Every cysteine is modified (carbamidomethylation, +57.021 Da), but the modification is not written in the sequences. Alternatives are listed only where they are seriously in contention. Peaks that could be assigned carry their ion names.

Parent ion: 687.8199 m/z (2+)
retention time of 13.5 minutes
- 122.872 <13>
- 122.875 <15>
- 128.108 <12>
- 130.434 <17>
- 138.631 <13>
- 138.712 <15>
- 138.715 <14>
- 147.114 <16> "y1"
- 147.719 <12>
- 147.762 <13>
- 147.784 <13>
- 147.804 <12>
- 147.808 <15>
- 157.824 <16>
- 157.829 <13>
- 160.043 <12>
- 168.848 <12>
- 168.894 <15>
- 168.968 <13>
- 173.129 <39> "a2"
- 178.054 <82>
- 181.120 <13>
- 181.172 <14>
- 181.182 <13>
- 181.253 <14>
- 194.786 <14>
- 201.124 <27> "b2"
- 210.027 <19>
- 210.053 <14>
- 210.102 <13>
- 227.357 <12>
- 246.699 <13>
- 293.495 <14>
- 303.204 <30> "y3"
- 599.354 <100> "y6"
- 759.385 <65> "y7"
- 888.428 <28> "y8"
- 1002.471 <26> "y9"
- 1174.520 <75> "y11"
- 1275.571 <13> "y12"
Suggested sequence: VTGDNECPAQGVK
Chance of being right: 99%
Also possible: none found
PTMs: only the fixed ones
Matched intensity: 47%
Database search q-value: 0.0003
From protein: S-layer protein (KsCSTR_09970, A0A6G7GLF5)
Location: 1489-1501
Measured neutral mass: 1373.625 Da
Termini: one end was not made by the enzyme
Order not fixed by the main ion series: G3-D4, P8-Q10, G11-V12

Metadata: Sampled organism(s): Candidatus Kuenenia stuttgartensis. Sample details: run type: fraction series; strain: CSTR1; material: cell extract; extract: size exclusion fraction F4 (0.5 mL); fraction: F4. Protein digestion was performed with trypsin. Spectra were acquired by HCD fragmentation; the instrument was Orbitrap Fusion.